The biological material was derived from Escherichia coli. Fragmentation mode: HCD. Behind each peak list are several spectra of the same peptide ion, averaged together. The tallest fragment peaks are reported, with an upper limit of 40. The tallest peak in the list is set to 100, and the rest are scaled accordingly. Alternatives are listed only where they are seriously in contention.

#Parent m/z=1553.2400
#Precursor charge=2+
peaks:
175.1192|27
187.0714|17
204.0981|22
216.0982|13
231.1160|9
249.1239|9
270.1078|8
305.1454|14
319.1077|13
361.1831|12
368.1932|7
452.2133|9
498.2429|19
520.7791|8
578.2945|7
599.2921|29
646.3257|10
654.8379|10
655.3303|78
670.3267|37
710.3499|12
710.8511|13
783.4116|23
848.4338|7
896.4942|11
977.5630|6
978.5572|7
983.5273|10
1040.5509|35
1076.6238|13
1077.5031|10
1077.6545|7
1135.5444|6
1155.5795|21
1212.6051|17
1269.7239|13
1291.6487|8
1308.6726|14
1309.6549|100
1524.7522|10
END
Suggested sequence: FTANSM[Oxidation]NCLTEALGLSQPGNGSLLATHADR (prob. 0.90)
Modified residues: oxidation on M6; Molecular formula: C129H209N39O46S2; Calculated monoisotopic mass: 3104.4655 Da; Intensity explained: 35%
What each peak is: 175.1192 (y1), 231.1160 (b2-H2O), 249.1239 (b2), 361.1831 (y3), 498.2429 (y4), 599.2921 (y5), 670.3267 (y6), 783.4116 (y7), 896.4942 (y8), 983.5273 (y9), 1040.5509 (y10), 1291.6487 (y13-NH3), 1308.6726 (y13)